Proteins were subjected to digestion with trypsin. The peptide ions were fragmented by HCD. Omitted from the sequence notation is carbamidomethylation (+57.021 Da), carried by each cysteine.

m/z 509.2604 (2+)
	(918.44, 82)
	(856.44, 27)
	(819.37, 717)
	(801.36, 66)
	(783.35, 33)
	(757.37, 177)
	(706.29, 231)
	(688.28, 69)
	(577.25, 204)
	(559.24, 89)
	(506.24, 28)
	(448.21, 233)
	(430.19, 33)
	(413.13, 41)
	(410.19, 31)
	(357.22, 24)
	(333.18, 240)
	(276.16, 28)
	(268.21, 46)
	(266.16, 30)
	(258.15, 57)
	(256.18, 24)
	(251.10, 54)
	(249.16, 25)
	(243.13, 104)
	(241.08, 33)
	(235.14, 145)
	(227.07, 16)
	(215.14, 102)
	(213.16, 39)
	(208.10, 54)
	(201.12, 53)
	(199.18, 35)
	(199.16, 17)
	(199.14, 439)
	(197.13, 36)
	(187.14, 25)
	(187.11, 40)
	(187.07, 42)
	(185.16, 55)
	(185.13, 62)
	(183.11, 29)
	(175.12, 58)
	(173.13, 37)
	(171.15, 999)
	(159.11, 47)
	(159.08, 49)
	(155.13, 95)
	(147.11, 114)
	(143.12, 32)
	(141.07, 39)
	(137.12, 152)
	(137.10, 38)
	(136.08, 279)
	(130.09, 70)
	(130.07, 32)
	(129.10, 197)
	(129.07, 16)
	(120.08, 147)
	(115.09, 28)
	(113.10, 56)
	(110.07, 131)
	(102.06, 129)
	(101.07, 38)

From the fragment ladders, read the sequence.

Precursor (2+) at m/z 509.2604: neutral mass 1016.506 Da.

y fragments, read from the C-terminus, starting with one water and one proton (19.018):
y1 147.11: +128.09 = K
y2 276.16: +129.05 = E
y3 333.18: +57.02 = G
y4 448.21: +115.03 = a mass that would fit D
y5 577.25: +129.04 = E
y6 706.29: +129.04 = E
y7 819.37: +113.08 = L/I
y8 918.44: +99.07 = V
From the last y ion to the whole peptide (MH+): 99.07 = V

These steps get as far as VVLEE(115.03 Da)GEK, leaving the gaps open. L stands for leucine or isoleucine, which have the same mass.

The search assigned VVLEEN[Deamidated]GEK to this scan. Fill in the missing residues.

N[Deamidated] weighs 115.027, for the gap of 115.03.
Total: 1016.503 Da calculated, 1016.506 Da from the precursor.

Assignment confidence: 0.99
Annotation:
- 102.06: E immonium
- 129.10: y1-18
- 130.09: y1-17
- 147.11: y1
- 159.08: int GE-28
- 171.15: a2
- 185.16: int VL-28
- 187.07: int GE
- 199.14: b2
- 213.16: int VL
- 215.14: int LE-28
- 243.13: int LE
- 258.15: y2-18
- 276.16: y2
- 333.18: y3
- 410.19: y7^2
- 430.19: y4-18
- 448.21: y4
- 559.24: y5-18
- 577.25: y5
- 688.28: y6-18
- 706.29: y6
- 801.36: y7-18
- 819.37: y7
- 918.44: y8